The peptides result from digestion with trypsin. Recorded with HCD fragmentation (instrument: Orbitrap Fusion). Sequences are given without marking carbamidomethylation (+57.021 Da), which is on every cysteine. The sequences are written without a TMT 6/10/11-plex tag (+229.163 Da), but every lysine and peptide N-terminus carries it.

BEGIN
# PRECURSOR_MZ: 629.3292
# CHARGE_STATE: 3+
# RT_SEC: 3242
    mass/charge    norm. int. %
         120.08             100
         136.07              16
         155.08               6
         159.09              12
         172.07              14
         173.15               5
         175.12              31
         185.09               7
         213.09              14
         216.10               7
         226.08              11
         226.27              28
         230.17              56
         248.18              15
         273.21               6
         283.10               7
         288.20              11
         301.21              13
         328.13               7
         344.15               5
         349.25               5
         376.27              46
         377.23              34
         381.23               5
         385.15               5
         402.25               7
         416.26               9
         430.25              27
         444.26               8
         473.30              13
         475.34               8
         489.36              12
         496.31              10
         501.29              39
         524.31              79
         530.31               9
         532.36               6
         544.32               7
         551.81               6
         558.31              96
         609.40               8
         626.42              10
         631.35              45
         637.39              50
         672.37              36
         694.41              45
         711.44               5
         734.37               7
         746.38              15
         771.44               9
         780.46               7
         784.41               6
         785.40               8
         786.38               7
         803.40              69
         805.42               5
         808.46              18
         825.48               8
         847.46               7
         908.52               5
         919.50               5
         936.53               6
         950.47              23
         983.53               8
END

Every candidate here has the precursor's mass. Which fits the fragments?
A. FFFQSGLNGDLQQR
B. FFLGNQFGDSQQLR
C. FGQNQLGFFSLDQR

B
Looking at matched b and y ions, we get 4 for A, 14 for B and 2 for C.

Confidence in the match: very high, 99%
What each peak is: {"y1": 175.12, "y2": 288.20, "y3": 416.26, "y4": 544.32, "y5": 631.35, "y6": 746.38, "y7": 803.40, "y8": 950.47, "b1": 377.23, "b2": 524.31, "b3": 637.39, "b4": 694.41, "b5": 808.46, "b6": 936.53, "y7-18": 785.40, "y7-17": 786.38, "b6-17": 919.50, "a1": 349.25, "a2": 496.31, "a3": 609.40, "a5": 780.46, "a6": 908.52, "int GN": 172.07, "int SQ": 216.10, "int SQQ": 344.15, "Imm-F": 120.08, "intact tag": 230.17}